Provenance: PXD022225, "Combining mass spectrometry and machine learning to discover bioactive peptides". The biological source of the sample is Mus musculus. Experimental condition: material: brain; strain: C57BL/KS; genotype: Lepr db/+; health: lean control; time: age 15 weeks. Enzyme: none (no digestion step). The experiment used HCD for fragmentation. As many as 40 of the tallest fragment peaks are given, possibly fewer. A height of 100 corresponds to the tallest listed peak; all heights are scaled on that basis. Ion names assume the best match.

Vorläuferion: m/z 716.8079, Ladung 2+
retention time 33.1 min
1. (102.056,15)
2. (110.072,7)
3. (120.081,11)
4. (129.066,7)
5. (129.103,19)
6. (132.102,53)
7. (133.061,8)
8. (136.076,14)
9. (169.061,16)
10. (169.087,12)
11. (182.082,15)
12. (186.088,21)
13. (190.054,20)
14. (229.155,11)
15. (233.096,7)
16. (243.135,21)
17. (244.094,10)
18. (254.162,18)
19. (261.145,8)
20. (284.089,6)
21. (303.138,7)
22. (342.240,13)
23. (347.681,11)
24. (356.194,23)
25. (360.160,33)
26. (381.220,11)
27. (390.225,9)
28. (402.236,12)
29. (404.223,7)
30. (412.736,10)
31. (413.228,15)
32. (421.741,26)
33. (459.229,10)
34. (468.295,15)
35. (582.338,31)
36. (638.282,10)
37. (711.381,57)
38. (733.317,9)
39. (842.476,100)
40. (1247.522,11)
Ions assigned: 182.082: y1 +Y | 733.317: y6 | 1247.522: y11 | 186.088: b2 +GQ | 169.061: b2-17 | 284.089: b3-17 | 102.056: imm. E | 110.072: imm. H | 136.076: imm. Y
What it could be:
- GQDGDQVGHEDLY 0.90
PTMs: none; Calculated monoisotopic mass: 1431.5903 Da; Intensity explained: 16%; Backbone bonds with an ion: 3 of 12; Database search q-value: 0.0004; Observed mass: 1431.601 Da